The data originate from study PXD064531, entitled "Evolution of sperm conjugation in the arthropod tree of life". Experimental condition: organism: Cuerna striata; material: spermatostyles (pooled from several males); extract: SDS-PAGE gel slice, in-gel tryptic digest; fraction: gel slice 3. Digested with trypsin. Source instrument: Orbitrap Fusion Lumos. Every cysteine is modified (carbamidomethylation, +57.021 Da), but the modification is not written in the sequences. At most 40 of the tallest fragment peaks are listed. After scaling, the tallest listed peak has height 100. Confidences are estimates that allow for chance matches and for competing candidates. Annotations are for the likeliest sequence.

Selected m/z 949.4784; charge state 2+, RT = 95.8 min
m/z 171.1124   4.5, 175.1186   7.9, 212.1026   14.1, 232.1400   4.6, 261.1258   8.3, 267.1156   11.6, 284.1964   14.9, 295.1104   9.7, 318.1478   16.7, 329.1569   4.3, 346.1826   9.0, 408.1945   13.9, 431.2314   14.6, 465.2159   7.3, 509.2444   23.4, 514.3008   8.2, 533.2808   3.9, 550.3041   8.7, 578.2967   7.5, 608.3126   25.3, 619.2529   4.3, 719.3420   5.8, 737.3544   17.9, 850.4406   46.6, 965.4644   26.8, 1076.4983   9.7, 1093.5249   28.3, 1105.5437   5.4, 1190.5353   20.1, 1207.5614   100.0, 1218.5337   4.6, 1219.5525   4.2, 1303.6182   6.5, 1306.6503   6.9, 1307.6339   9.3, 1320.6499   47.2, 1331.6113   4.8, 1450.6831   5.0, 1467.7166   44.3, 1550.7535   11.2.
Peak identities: [(175.1186, "y1 +R"), (232.1400, "y2 +G"), (346.1826, "y3 +N"), (509.2444, "y4 +Y"), (608.3126, "y5 +V"), (737.3544, "y6 +E"), (850.4406, "y7 +L"), (965.4644, "y8 +D"), (1093.5249, "y9 +Q"), (1207.5614, "y10 +N"), (1320.6499, "y11 +I"), (1467.7166, "y12 +F"), (171.1124, "b2 +LG"), (284.1964, "b3 +I"), (431.2314, "b4 +M(ox)"), (578.2967, "b5 +F"), (329.1569, "y3-NH3"), (719.3420, "y6-H2O"), (1076.4983, "y9-NH3"), (1190.5353, "y10-NH3"), (1303.6182, "y11-NH3"), (1450.6831, "y12-NH3"), (1550.7535, "y13-CH4SO"), (514.3008, "b5-CH4SO"), (550.3041, "a5"), (261.1258, "int IM(ox)"), (267.1156, "int M(ox)F-CO"), (295.1104, "int M(ox)F"), (318.1478, "int GIM(ox)"), (408.1945, "int IM(ox)F"), (465.2159, "int GIM(ox)F")]
Proposed peptides:
1) LGIM(ox)FINQDLEVYNGR (confidence 99%)
Molecular formula: C84H132N22O26S
Monoisotopic mass: 1896.9404 Da
Error: +1.0 ppm
Observed mass: 1896.942 Da
Stretches of unproven order: L1-G2